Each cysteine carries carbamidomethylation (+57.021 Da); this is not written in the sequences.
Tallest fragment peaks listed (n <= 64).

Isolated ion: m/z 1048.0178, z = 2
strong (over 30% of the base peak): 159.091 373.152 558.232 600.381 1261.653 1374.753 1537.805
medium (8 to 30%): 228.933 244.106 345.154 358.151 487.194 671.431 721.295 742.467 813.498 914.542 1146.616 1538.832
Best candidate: [Acetyl]-SGWNAYIDTMTAAAPSIKR, 0.99
Modifications: acetylation on the N-terminus | Error: +0.3 ppm | Intensity explained: 95% | Backbone bonds with an ion: 11 of 18 | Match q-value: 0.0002 | Residues whose order the peaks leave open: S1-W3, T9-M10, P15-R19
Peaks accounted for:
mz,ion
159.09,W immonium
244.11,GW internal
345.15,a3
358.15,GWN internal
373.15,b3
487.19,b4
558.23,b5
600.38,y5
671.43,y6
721.30,b6
742.47,y7
813.50,y8
914.54,y9
1146.62,y11
1261.65,y12
1374.75,y13
1537.81,y14

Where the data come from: Sample from Caenorhabditis elegans. Conditions of this sample: material: whole animals, neuronal proteins labelled by TurboID; genotype: pkc-1(nj3) loss of function; pan-neuronal TurboID; time: young adult; extract: streptavidin-enriched proteins, total peptides. Enzyme: trypsin. Acquired on Q Exactive HF with HCD.